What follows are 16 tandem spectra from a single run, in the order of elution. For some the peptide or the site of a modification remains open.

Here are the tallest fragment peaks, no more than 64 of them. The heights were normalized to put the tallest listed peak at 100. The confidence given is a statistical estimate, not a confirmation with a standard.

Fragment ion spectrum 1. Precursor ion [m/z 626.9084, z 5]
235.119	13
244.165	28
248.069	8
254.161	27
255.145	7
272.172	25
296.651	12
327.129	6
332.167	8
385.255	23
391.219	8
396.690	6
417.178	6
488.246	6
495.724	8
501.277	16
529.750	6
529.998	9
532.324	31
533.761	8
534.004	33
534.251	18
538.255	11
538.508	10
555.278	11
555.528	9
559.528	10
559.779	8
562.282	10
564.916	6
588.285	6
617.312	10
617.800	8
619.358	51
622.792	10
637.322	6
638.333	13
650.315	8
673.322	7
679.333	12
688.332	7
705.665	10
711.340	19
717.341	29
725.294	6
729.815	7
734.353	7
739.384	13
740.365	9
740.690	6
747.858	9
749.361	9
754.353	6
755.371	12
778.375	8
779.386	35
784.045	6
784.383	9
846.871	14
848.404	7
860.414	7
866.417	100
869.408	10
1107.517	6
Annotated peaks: 272.172 -> y2, 385.255 -> y3, 532.324 -> y4, 619.358 -> y5, 779.386 -> y6, 866.417 -> y7, 254.161 -> b2, 391.219 -> b3, 296.651 -> b5(2+), 332.167 -> b6(2+), 396.690 -> b7(2+), 1107.517 -> b10, 622.792 -> b11(2+), 679.333 -> b12(2+), 747.858 -> b13(2+), 650.315 -> b17(3+), 688.332 -> b18(3+), 717.341 -> b19(3+), 784.045 -> b21(3+), 255.145 -> y2-NH3, 848.404 -> y7-H2O, 495.724 -> b9-H2O(2+), 860.414 -> b15-NH3(2+), 235.119 -> internal PH, 248.069 -> internal SC[+57.0215], 327.129 -> internal NPD, 784.383 -> b21(3+) isotope
Best candidate: RPHSNAEESVHLHKNPDNSISC[+57.0215]SFLPR isolated at M+2
Estimated probability: 90%
Also possible: RPHSNAEESVHLHKN[+0.9840]PDNSISC[+57.0215]SFLPR isolated at M+1, 5%
A deamidated peptide is hard to tell from a heavier isotope of the unmodified one.
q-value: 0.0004 | Protein: Calponin-homology (CH) domain-containing protein (NEMVEDRAFT_v1g239614, A7RNL3)

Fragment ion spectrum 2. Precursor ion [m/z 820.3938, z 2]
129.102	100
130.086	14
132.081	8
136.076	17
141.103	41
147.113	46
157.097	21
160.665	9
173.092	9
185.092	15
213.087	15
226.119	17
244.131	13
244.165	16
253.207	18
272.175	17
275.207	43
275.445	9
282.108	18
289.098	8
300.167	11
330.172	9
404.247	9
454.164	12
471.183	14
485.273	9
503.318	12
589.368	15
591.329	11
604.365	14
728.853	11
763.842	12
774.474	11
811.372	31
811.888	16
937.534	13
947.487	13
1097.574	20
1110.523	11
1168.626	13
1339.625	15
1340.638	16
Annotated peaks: 147.113 -> y1, 275.207 -> y2, 503.318 -> y4, 604.365 -> y5, 774.474 -> y7, 937.534 -> y8, 1097.574 -> y9, 185.092 -> b2, 471.183 -> b5, 129.102 -> y1-H2O, 130.086 -> y1-NH3, 282.108 -> b3-H2O, 157.097 -> a2, 811.372 -> parent-NH3(2+), 213.087 -> internal PD, 244.131 -> internal DK, 136.076 -> immonium Y
Best candidate: SPDGNAC[+57.0215]YGLTLDKK isolated at M+1
Estimated probability: 99%
Also possible: n/a
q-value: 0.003 | Protein: Macrophage mannose receptor 1-like (NEMVEDRAFT_v1g196785, A7RGD7)

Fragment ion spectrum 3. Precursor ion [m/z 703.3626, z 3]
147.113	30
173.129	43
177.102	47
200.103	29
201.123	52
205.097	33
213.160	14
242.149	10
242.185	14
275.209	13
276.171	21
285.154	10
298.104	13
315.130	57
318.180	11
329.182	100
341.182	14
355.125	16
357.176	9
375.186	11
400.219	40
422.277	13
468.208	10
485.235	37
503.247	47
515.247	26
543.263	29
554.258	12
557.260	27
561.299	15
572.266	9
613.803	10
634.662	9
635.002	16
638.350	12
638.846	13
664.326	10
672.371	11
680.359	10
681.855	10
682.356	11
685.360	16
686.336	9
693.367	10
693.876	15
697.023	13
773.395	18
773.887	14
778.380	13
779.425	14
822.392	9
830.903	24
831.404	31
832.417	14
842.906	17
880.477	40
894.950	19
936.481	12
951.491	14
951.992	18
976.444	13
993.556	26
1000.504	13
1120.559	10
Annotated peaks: 147.113 -> y1, 275.209 -> y2, 422.277 -> y3, 680.359 -> y5, 779.425 -> y6, 880.477 -> y7, 993.556 -> y8, 693.367 -> y12(2+), 773.395 -> y13(2+), 830.903 -> y14(2+), 894.950 -> y15(2+), 951.491 -> y16(2+), 634.662 -> y16(3+), 205.097 -> b2, 318.180 -> b3, 561.299 -> b5, 976.444 -> b9, 557.260 -> b10(2+), 613.803 -> b11(2+), 664.326 -> b12(2+), 778.380 -> b14(2+), 842.906 -> b15(2+), 822.392 -> y14-NH3(2+), 177.102 -> a2, 697.023 -> parent-NH3(3+), 635.002 -> y16(3+) isotope, 831.404 -> y14(2+) isotope, 951.992 -> y16(2+) isotope
Best candidate: GFLKDC[+57.0215]PTGHLTVEEFKK isolated at M+2
Estimated probability: 99%
Also possible: n/a
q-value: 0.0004

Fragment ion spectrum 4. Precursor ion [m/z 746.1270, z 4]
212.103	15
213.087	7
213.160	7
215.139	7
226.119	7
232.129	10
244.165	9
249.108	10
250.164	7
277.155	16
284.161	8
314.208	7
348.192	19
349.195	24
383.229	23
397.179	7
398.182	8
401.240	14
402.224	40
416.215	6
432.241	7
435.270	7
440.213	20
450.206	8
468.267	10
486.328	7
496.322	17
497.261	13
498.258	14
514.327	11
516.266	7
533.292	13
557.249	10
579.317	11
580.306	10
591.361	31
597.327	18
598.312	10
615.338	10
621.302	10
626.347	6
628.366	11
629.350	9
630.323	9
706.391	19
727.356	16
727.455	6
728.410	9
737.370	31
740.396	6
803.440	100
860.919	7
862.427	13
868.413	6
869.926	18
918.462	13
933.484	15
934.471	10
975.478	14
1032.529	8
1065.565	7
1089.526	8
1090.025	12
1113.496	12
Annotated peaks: 435.270 -> y3, 591.361 -> y5, 706.391 -> y6, 803.440 -> y7, 402.224 -> y7(2+), 918.462 -> y8, 868.413 -> b8, 1113.496 -> b10, 557.249 -> b10(2+), 869.926 -> b16(2+), 975.478 -> b18(2+), 1089.526 -> b20(2+), 860.919 -> b16-H2O(2+), 440.213 -> internal PNLD, 626.347 -> internal PEKVTA, 1090.025 -> b20(2+) isotope
Best candidate: LADKHTSDMNPEKVTAPNLDPDGVFIR isolated at M+1
Estimated probability: 90%
Also possible: n/a
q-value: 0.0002

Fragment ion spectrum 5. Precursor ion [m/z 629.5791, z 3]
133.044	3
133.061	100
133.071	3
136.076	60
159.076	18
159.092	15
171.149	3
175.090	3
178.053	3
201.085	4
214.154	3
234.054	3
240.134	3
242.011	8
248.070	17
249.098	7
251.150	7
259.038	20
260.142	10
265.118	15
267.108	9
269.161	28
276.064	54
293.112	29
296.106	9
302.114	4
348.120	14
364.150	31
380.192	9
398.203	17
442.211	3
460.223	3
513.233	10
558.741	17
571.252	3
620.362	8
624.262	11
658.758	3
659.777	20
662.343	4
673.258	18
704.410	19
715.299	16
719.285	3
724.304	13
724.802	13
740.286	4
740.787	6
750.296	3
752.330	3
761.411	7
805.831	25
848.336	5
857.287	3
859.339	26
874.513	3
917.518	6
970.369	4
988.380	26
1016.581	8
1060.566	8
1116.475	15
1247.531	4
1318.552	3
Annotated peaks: 269.161 -> y2, 398.203 -> y3, 513.233 -> y4, 673.258 -> y5, 859.339 -> y6, 988.380 -> y7, 1116.475 -> y8, 558.741 -> y8(2+), 624.262 -> y9(2+), 1318.552 -> y10, 659.777 -> y10(2+), 724.304 -> y11(2+), 805.831 -> y12(2+), 276.064 -> b2, 251.150 -> y2-H2O, 380.192 -> y3-H2O, 970.369 -> y7-H2O, 715.299 -> y11-H2O(2+), 248.070 -> a2, 201.085 -> internal EA, 249.098 -> internal EH-H2O, 260.142 -> internal MK, 265.118 -> internal YE-CO, 267.108 -> internal EH, 293.112 -> internal YE, 364.150 -> internal YEA, 460.223 -> internal EAMK, 133.044 -> immonium C(cam), 136.076 -> immonium Y, 159.092 -> immonium W, 724.802 -> y11(2+) isotope
Best candidate: DC[+57.0215]YEAMKEWC[+57.0215]DEHL isolated at M+1
Estimated probability: 99%
Also possible: n/a
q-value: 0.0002 | Protein: Barrier-to-autointegration factor 1 (NEMVEDRAFT_v1g195148, A7T0B6)

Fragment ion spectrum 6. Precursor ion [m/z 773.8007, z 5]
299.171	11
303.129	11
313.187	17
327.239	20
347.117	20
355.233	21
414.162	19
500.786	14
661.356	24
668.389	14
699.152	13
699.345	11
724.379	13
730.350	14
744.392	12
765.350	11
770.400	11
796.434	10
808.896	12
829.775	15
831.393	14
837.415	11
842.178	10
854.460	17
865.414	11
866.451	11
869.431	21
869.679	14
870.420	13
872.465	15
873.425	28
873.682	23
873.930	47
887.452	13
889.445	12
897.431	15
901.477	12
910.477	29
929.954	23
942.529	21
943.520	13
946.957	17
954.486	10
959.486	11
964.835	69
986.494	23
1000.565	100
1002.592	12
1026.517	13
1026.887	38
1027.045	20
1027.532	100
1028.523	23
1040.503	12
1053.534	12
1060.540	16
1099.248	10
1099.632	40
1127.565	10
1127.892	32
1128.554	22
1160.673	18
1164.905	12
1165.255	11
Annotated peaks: 1000.565 -> y9, 500.786 -> y9(2+), 1099.632 -> y10, 668.389 -> y12(2+), 1027.045 -> y19(2+), 910.477 -> y25(3+), 964.835 -> y26(3+), 1060.540 -> y28(3+), 1127.565 -> y30(3+), 355.233 -> b4, 897.431 -> b16-NH3(2+), 327.239 -> a4, 303.129 -> internal SNT, 313.187 -> internal ALQ, 1127.892 -> y30(3+) isotope
Best candidate: AVALQSNTWYDQTGFKPAAYISDHVVPEASKDLLK isolated at M+2
Estimated probability: 85%
Also possible: n/a
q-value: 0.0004 | Protein: PB1 domain-containing protein (NEMVEDRAFT_v1g243127, A7S631)

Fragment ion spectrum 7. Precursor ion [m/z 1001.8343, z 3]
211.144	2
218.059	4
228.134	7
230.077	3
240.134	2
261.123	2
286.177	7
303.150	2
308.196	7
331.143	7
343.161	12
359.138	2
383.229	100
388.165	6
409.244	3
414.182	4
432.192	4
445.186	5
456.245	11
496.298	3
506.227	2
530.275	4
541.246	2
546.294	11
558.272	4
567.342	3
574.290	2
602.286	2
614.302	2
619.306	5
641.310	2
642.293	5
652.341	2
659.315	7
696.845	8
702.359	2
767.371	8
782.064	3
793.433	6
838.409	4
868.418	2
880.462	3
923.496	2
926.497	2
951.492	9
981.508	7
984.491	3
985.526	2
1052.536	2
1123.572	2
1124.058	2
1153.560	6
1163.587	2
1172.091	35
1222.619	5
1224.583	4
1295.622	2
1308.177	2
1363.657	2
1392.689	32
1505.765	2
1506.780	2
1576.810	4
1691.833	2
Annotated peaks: 496.298 -> y4, 567.342 -> y5, 793.433 -> y7, 880.462 -> y8, 981.508 -> y9, 1153.560 -> y11, 1224.583 -> y12, 1295.622 -> y13, 1392.689 -> y14, 696.845 -> y14(2+), 1505.765 -> y15, 1576.810 -> y16, 1691.833 -> y17, 1123.572 -> y22(2+), 1172.091 -> y23(2+), 1222.619 -> y24(2+), 228.134 -> b2, 388.165 -> b3, 445.186 -> b4, 558.272 -> b5, 659.315 -> b6, 1163.587 -> y23-NH3(2+), 541.246 -> b5-NH3, 641.310 -> b6-H2O, 642.293 -> b6-NH3, 530.275 -> a5, 240.134 -> internal PAA, 308.196 -> internal PPI, 331.143 -> internal IC[+57.0215]G, 359.138 -> internal GWD, 409.244 -> internal LTPP, 432.192 -> internal C[+57.0215]GLT, 652.341 -> internal PPITGW, 1506.780 -> y15 isotope
Best candidate: NIC[+57.0215]GLTPPITGWDALPAAGDTSPEAHLAR isolated at M+2
Estimated probability: 99%
Also possible: n/a
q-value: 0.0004 | Protein: NACHT domain-containing protein (NEMVEDRAFT_v1g248679, A7T3U9)

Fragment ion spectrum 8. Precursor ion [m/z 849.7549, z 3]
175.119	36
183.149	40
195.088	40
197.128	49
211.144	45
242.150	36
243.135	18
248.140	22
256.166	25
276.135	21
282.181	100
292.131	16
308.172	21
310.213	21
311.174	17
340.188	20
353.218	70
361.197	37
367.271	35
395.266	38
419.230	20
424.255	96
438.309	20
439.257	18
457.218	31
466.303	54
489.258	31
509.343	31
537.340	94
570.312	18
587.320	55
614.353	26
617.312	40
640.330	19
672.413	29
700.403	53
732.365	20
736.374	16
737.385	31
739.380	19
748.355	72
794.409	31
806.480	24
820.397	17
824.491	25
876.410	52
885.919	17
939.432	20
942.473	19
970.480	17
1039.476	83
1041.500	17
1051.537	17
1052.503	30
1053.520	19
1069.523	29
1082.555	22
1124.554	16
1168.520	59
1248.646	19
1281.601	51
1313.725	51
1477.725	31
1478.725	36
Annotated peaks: 175.119 -> y1, 361.197 -> y2, 489.258 -> y3, 617.312 -> y4, 748.355 -> y5, 876.410 -> y6, 1039.476 -> y7, 1168.520 -> y8, 1281.601 -> y9, 1477.725 -> y11, 276.135 -> b2, 1069.523 -> b10, 939.432 -> b9-NH3, 1052.503 -> b10-NH3, 248.140 -> a2, 310.213 -> internal IPV, 340.188 -> internal EIP, 439.257 -> internal EIPV, 640.330 -> internal PGKDEI, 1478.725 -> y11 isotope
Best candidate: QFGPPGKDEIPVLEYQMQQWR isolated at M+1
Estimated probability: 99%
Also possible: n/a
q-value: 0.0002 | Protein: Acyl-coenzyme A oxidase (NEMVEDRAFT_v1g237514, A7STV6)

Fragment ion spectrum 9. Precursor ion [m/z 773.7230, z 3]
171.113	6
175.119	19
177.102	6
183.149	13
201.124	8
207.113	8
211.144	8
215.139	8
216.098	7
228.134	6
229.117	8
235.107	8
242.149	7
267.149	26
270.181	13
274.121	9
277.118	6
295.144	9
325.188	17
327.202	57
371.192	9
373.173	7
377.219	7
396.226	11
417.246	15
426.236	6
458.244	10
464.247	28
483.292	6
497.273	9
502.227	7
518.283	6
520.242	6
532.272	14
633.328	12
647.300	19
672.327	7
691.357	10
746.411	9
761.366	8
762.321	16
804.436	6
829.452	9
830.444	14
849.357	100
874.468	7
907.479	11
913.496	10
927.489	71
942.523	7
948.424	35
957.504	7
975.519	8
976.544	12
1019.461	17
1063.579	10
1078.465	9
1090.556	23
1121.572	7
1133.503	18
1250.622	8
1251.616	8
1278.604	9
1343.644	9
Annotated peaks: 175.119 -> y1, 417.246 -> y3, 532.272 -> y4, 647.300 -> y5, 762.321 -> y6, 849.357 -> y7, 948.424 -> y8, 1019.461 -> y9, 1133.503 -> y10, 1343.644 -> y12, 672.327 -> y12(2+), 235.107 -> b2, 520.242 -> b5, 633.328 -> b6, 746.411 -> b7, 874.468 -> b8, 975.519 -> b9, 274.121 -> b3-H2O, 502.227 -> b5-H2O, 957.504 -> b9-H2O, 207.113 -> a2, 325.188 -> internal PLN, 373.173 -> internal SGLD, 396.226 -> internal PLNA, 426.236 -> internal TPLN
Best candidate: FSGLDLLQTPLNAVSDDDIER isolated at M+1
Estimated probability: 99%
Also possible: n/a
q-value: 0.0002 | Protein: F5/8 type C domain-containing protein (NEMVEDRAFT_v1g240756, A7RUB8)

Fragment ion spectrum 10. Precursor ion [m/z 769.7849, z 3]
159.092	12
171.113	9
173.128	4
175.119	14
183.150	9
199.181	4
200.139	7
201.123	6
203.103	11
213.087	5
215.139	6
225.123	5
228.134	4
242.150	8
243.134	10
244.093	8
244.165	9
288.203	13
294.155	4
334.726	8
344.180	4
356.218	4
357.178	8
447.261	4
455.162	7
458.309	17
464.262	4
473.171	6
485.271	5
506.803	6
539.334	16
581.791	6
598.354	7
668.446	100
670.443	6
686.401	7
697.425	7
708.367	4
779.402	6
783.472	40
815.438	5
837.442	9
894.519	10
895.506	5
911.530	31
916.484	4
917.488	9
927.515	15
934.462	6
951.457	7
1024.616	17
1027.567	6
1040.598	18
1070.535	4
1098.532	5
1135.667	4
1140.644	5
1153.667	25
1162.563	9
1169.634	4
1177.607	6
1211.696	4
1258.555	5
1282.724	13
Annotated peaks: 175.119 -> y1, 288.203 -> y2, 458.309 -> y4, 668.446 -> y6, 334.726 -> y6(2+), 783.472 -> y7, 911.530 -> y8, 1024.616 -> y9, 485.271 -> b5, 598.354 -> b6, 697.425 -> b7, 927.515 -> b9, 464.262 -> b9(2+), 1040.598 -> b10, 1282.724 -> b12, 447.261 -> y8-H2O(2+), 1135.667 -> b11-H2O, 1153.667 -> parent(2+), 171.113 -> internal GI, 173.128 -> internal VT-CO, 201.123 -> internal VT, 213.087 -> internal DP, 215.139 -> internal EL-CO, 225.123 -> internal EL-H2O, 228.134 -> internal GGI, 242.150 -> internal LQ, 243.134 -> internal EL, 244.093 -> internal QD, 344.180 -> internal TEL, 356.218 -> internal ELL, 357.178 -> internal LQD
Best candidate: LKEGGIVTELLELQDPIGILR isolated at M+1
Estimated probability: 99%
Also possible: n/a
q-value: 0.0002 | Protein: Eukaryotic translation initiation factor 2A (NEMVEDRAFT_v1g241906, A7S039)

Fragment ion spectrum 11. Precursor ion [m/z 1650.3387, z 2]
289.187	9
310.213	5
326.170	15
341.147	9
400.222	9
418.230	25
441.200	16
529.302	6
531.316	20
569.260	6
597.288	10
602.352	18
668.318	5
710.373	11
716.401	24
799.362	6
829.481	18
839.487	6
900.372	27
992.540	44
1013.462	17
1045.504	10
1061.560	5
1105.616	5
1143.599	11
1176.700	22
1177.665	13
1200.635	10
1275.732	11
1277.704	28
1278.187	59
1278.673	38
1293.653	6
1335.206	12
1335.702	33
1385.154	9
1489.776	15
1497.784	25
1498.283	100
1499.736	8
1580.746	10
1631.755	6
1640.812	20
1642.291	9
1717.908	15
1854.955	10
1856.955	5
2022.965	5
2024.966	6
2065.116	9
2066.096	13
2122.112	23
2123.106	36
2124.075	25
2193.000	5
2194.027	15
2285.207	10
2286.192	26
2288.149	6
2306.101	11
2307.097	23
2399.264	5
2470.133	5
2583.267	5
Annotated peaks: 289.187 -> y3, 418.230 -> y4, 531.316 -> y5, 602.352 -> y6, 716.401 -> y7, 829.481 -> y8, 992.540 -> y9, 1105.616 -> y10, 1275.732 -> y12, 1717.908 -> y16, 1854.955 -> y17, 2065.116 -> y19, 2122.112 -> y20, 1061.560 -> y20(2+), 2285.207 -> y21, 1277.704 -> y24(2+), 1335.206 -> y25(2+), 1497.784 -> y28(2+), 900.372 -> b9, 1013.462 -> b10, 1580.746 -> b15, 2193.000 -> b21, 2306.101 -> b22, 400.222 -> y4-H2O, 1640.812 -> parent-NH3(2+), 326.170 -> internal DPL, 441.200 -> internal DPLD, 597.288 -> internal PLDDGV, 1335.702 -> y25(2+) isotope, 1498.283 -> y28(2+) isotope, 2123.106 -> y20 isotope, 2286.192 -> y21 isotope, 2307.097 -> b22 isotope
Best candidate: MGDPLDDGVIYGPLHNEQAVAIYLNAIEAAK isolated at M+2
Estimated probability: 40%
Also possible: MGDPLDDGVIYGPLHN[+0.9840]EQAVAIYLNAIEAAK isolated at M+1, 40%; MGDPLDDGVIYGPLHNEQ[+0.9840]AVAIYLNAIEAAK isolated at M+1, 15%
A deamidated peptide is hard to tell from a heavier isotope of the unmodified one.

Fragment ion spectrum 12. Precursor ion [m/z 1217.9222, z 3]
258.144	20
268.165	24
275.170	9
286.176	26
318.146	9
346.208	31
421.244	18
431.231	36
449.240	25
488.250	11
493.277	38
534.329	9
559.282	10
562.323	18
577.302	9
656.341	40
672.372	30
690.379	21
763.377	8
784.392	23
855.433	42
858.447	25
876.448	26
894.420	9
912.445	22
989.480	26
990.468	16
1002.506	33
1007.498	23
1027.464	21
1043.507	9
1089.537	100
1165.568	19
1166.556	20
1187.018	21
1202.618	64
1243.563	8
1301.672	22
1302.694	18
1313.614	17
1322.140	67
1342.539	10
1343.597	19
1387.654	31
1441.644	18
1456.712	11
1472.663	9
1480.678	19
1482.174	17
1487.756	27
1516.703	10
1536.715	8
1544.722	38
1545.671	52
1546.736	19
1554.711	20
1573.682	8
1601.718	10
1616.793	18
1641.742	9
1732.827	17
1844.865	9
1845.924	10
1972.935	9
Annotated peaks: 275.170 -> y2, 346.208 -> y3, 493.277 -> y4, 656.341 -> y5, 784.392 -> y6, 855.433 -> y7, 1002.506 -> y8, 1089.537 -> y9, 1202.618 -> y10, 1301.672 -> y11, 1487.756 -> y13, 1616.793 -> y14, 1972.935 -> y18, 1165.568 -> y21(2+), 1322.140 -> y24(2+), 1387.654 -> y25(2+), 1480.678 -> y26(2+), 1544.722 -> y28(2+), 286.176 -> b3, 449.240 -> b4, 562.323 -> b5, 690.379 -> b7, 876.448 -> b8, 1007.498 -> b9, 258.144 -> y2-NH3, 1313.614 -> y24-NH3(2+), 268.165 -> b3-H2O, 431.231 -> b4-H2O, 672.372 -> b7-H2O, 858.447 -> b8-H2O, 989.480 -> b9-H2O, 894.420 -> b17-H2O(2+), 421.244 -> a4, 534.329 -> a5
Best candidate: LATYLGAWMPTDNKDGALDEGEVISFAQYFAQK isolated at M+2
Estimated probability: 99%
Also possible: n/a
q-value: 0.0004 | Protein: Glycoside hydrolase family 5 domain-containing protein (NEMVEDRAFT_v1g207223, A7S5R8)

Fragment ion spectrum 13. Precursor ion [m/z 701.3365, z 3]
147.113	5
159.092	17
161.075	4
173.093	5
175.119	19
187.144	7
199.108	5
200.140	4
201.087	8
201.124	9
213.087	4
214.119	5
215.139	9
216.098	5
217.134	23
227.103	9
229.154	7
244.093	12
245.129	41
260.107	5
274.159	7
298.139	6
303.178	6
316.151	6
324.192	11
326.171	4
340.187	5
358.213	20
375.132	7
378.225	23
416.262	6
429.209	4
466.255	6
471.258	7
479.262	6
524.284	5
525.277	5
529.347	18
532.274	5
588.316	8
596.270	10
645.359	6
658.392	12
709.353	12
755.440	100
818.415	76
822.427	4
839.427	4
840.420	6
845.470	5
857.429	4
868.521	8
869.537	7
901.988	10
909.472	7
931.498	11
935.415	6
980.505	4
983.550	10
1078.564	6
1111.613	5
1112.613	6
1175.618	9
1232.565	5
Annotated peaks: 147.113 -> y1, 596.270 -> y6, 709.353 -> y7, 909.472 -> y9, 980.505 -> y10, 201.087 -> b2, 935.415 -> b8, 200.140 -> y2-H2O, 201.124 -> y2-NH3, 532.274 -> y6-CH4SO, 645.359 -> y7-CH4SO, 845.470 -> y9-CH4SO, 173.093 -> a2, 159.092 -> immonium W
Best candidate: AEFFDPDIWASLISM[+15.9949]SGAK isolated at M+1
Estimated probability: 90%
Also possible: n/a
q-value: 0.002 | Protein: alpha-L-fucosidase (NEMVEDRAFT_v1g198796, A7RLD1)

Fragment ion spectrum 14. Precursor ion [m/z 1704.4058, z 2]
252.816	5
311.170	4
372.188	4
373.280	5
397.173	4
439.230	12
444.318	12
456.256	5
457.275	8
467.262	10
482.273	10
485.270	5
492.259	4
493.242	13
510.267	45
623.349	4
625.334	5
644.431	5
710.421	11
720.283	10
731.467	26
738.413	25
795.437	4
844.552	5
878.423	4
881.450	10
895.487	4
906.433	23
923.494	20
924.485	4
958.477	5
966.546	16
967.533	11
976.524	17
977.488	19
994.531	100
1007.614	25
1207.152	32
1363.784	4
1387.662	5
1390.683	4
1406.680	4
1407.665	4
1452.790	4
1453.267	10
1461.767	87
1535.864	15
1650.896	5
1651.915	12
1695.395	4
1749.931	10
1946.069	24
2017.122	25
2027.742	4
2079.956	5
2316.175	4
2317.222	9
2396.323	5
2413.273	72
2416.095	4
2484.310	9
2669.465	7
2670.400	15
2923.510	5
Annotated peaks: 373.280 -> y3, 444.318 -> y4, 644.431 -> y6, 731.467 -> y7, 844.552 -> y8, 1007.614 -> y9, 1363.784 -> y12, 1535.864 -> y14, 1650.896 -> y15, 1946.069 -> y18, 2017.122 -> y19, 2413.273 -> y23, 1207.152 -> y23(2+), 2484.310 -> y24, 1461.767 -> y29(2+), 372.188 -> b5, 485.270 -> b6, 738.413 -> b9, 795.437 -> b10, 923.494 -> b11, 994.531 -> b12, 1390.683 -> b16, 1452.790 -> y29-H2O(2+), 1453.267 -> y29-NH3(2+), 467.262 -> b6-H2O, 976.524 -> b12-H2O, 977.488 -> b12-NH3, 457.275 -> a6, 710.421 -> a9, 1695.395 -> parent-NH3(2+), 311.170 -> internal PGVG, 397.173 -> internal PPSD, 439.230 -> internal PGVGQ, 510.267 -> internal PGVGQA
Best candidate: LGSGGIPGVGQAPPSDAPVVDTAEQVYISSLALLK isolated at M+1
Estimated probability: 99%
Also possible: n/a
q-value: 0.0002 | Protein: 26S proteasome non-ATPase regulatory subunit 14 (NEMVEDRAFT_v1g239961, A7RQF7)

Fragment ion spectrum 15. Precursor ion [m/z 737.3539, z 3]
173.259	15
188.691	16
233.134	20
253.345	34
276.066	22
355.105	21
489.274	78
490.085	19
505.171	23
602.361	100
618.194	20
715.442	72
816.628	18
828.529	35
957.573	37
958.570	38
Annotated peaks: 489.274 -> y4, 602.361 -> y5, 715.442 -> y6, 828.529 -> y7, 957.573 -> y8, 505.171 -> b4, 618.194 -> b5-H2O, 276.066 -> internal C[+57.0215]D, 958.570 -> y8 isotope
Best candidate: NTC[+57.0215]EMLQC[+57.0215]DVELLLNSLR isolated at M+2
Estimated probability: 90%
Also possible: n/a
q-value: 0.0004 | Protein: Uncharacterized protein (NEMVEDRAFT_v1g177548, A7RGF6)

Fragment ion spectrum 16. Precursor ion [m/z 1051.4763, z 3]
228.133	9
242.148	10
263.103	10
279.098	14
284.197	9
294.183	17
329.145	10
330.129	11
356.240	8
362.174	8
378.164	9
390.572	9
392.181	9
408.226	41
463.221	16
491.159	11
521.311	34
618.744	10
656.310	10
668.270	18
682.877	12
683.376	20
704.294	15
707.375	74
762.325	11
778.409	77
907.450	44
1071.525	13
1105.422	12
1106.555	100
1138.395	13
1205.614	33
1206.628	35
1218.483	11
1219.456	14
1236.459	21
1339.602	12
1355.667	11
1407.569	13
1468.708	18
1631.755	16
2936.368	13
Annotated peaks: 294.183 -> y2, 408.226 -> y3, 521.311 -> y4, 707.375 -> y6, 778.409 -> y7, 907.450 -> y8, 1106.555 -> y10, 1205.614 -> y11, 2936.368 -> y26, 330.129 -> b3, 1138.395 -> b10, 1407.569 -> b13, 1219.456 -> b11-H2O, 228.133 -> internal LN, 263.103 -> internal DF, 279.098 -> internal YD, 284.197 -> internal VAL, 329.145 -> internal AQE, 362.174 -> internal DFV, 392.181 -> internal LYD, 463.221 -> internal ALYD, 1206.628 -> y11 isotope
Best candidate: DVDSEC[+57.0215]SQ[+0.9840]DTVVALYDFVAQEAGELNFK isolated at M+2
Estimated probability: 85%
Also possible: DVDSEC[+57.0215]SQDTVVALYDFVAQEAGELNFK isolated at M+3, 5%
A deamidated peptide is hard to tell from a heavier isotope of the unmodified one.
Protein: SH3 domain-containing protein (NEMVEDRAFT_v1g195585, A7T2F6)

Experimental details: Source organism: Nematostella vectensis. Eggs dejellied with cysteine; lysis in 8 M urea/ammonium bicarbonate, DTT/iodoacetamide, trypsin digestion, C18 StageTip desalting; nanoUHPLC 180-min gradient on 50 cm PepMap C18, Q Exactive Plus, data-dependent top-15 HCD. Digestion of the proteins employed trypsin. The method of fragmentation was HCD.